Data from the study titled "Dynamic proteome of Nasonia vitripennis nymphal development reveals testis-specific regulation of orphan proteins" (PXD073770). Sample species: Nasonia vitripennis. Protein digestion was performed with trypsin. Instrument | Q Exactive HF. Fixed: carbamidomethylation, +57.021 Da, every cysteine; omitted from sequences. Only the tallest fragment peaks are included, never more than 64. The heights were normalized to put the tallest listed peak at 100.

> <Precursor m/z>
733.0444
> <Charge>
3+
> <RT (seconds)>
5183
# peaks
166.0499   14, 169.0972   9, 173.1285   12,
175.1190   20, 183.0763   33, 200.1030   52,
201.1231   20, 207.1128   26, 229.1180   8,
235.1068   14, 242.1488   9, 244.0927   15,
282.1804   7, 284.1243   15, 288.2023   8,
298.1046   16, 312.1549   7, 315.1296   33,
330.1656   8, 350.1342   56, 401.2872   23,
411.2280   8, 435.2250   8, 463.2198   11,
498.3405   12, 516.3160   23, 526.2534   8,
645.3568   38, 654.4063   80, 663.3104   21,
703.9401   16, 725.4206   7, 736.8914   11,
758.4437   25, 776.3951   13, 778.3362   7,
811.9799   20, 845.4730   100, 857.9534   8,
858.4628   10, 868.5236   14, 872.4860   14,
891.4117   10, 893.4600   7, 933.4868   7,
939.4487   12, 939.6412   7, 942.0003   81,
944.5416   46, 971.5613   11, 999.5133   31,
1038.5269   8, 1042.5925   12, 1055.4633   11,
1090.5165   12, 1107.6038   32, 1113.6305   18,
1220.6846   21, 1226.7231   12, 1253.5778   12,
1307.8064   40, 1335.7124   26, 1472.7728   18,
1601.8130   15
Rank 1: AQDPAIEHDLYVSLEDILR
Chance of being right: 99%
PTMs: none; Molecular formula: C97H153N25O33; Bond coverage: 16 of 18; Species: Nasonia vitripennis; Measured neutral mass: 2196.111 Da
Fragment annotation: 175.1190 (y1+), 288.2023 (y2+), 401.2872 (y3+), 516.3160 (y4+), 645.3568 (y5+), 758.4437 (y6+), 845.4730 (y7+), 944.5416 (y8+), 1107.6038 (y9+), 1220.6846 (y10+), 1335.7124 (y11+), 1472.7728 (y12+), 736.8914 (y12++), 1601.8130 (y13+), 857.9534 (y14++), 942.0003 (y16++), 999.5133 (y17++), 200.1030 (b2+), 315.1296 (b3+), 1090.5165 (b10+), 1253.5778 (b11+), 933.4868 (y16-NH3++), 183.0763 (b2-NH3+), 298.1046 (b3-NH3+), 169.0972 (int PA), 173.1285 (int SL-CO), 201.1231 (int SL), 229.1180 (int DL), 244.0927 (int QD), 282.1804 (int PAI), 284.1243 (int DPA), 312.1549 (int SLE-H2O), 330.1656 (int SLE), 663.3104 (int PAIEHD), 858.4628 (y14++ 13C)